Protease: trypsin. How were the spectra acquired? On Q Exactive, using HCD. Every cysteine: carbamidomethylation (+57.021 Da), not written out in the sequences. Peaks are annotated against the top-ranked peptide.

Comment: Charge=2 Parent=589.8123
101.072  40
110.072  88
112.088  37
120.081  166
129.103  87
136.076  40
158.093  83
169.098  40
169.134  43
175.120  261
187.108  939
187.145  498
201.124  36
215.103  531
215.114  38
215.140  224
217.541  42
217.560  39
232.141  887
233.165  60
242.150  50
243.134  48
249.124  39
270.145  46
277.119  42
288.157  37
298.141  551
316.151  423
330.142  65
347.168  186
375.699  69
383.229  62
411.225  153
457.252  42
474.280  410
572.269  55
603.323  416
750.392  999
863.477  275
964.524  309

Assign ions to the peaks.
- 112.088: immonium R-NH3
- 120.081: immonium F
- 158.093: y1-NH3
- 175.120: y1
- 187.108: a2
- 187.145: internal TL-CO
- 201.124: internal VT
- 215.103: b2
- 215.140: internal TL
- 249.124: internal FE-CO
- 277.119: internal FE
- 288.157: a3
- 298.141: b3-H2O
- 316.151: b3
- 375.699: y5 2+
- 411.225: b4-H2O
- 457.252: y3-NH3
- 474.280: y3
- 603.323: y4
- 750.392: y5
- 863.477: y6
- 964.524: y7

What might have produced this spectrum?
DVTLFEGK[GG]R
Match probability: 0.98

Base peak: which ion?
m/z 750.392 represents y5, namely the last 5 residues (FEGKR), charge 1+.

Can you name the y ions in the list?
y1, y3, y4, y5, y6 and y7.

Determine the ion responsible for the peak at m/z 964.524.
The identity of the m/z 964.524 peak is y7: the last 7 residues (TLFEGKR), charge 1+.